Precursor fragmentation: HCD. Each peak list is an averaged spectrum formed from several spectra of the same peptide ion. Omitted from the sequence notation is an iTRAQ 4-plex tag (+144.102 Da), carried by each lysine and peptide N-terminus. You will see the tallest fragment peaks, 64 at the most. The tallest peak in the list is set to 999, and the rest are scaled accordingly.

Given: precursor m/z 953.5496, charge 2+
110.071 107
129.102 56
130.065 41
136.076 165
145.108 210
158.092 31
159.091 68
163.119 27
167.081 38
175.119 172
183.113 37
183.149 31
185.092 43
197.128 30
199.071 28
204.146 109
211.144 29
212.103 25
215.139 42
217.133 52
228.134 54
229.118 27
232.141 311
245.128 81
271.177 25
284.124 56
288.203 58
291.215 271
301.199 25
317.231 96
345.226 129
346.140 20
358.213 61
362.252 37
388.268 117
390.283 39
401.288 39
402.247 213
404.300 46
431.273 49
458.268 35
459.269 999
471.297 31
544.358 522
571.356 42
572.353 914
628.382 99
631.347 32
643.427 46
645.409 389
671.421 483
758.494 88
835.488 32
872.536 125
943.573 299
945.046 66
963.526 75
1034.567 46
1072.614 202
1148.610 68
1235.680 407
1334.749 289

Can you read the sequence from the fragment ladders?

The precursor at m/z 953.5496, charge 2+, has a neutral mass of 1905.085 Da.

y series, C-terminal residue first, counted from water plus a proton (19.018):
y1 175.119: +156.101 = R
y2 288.203: +113.084 = L/I
y3 401.288: +113.085 = L/I
y5 645.409: +244.121 = a gap that fits F + P, or L/I + M (order open)
y6 758.494: +113.085 = L/I
y7 872.536: +114.042 = N
y8 943.573: +71.037 = A
y9 1072.614: +129.041 = E
y10 1235.680: +163.066 = Y
y11 1334.749: +99.069 = V
The gap from the last y ion to the whole peptide (MH+) is 571.34, which corresponds to an unread stretch

b fragments, read from the N-terminus, starting with one proton (1.007):
b1 232.141: +231.134 = S with the terminal +144.10
b2 345.226: +113.085 = L/I
b3 402.247: +57.021 = G
b4 459.269: +57.022 = G
b5 572.353: +113.084 = L/I
b6 671.421: +99.068 = V
b8 963.526: +292.105 = a gap that fits E + Y (order open)
b9 1034.567: +71.041 = A
b10 1148.610: +114.043 = N

So far the sequence reads SLGGLVYEANL[244.121 Da]LLR, with masses in place of the unread parts. L is written for L/I.

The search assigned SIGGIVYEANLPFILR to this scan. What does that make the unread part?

244.121 = PF (calculated 244.121)
Total: 1905.085 Da calculated, 1905.085 Da from the precursor.

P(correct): 0.99
Interpreted peaks: 459.269 (b4); 572.353 (b5); 544.358 (a5); 671.421 (b6); 1235.680 (y10); 645.409 (y5); 232.141 (b1); 943.573 (y8); 1334.749 (y11); 402.247 (b3); 145.108 (cleaved tag); 1072.614 (y9); 175.119 (y1); 136.076 (imm(Y)); 345.226 (b2); 872.536 (y7); 204.146 (a1); 628.382 (y5-NH3); 317.231 (a2); 758.494 (y6); 245.128 (int. PF); 963.526 (b8); 1148.610 (b10); 945.046 (prec-NH3²⁺); 358.213 (int. LPF); 288.203 (y2); 228.134 (int. NL); 217.133 (int. PF-CO); 431.273 (a4); 643.427 (a6); 1034.567 (b9); 401.288 (y3); 471.297 (int. LPFI); 158.092 (y1-NH3); 183.149 (int. LP-CO); 211.144 (int. LP); 271.177 (y2-NH3)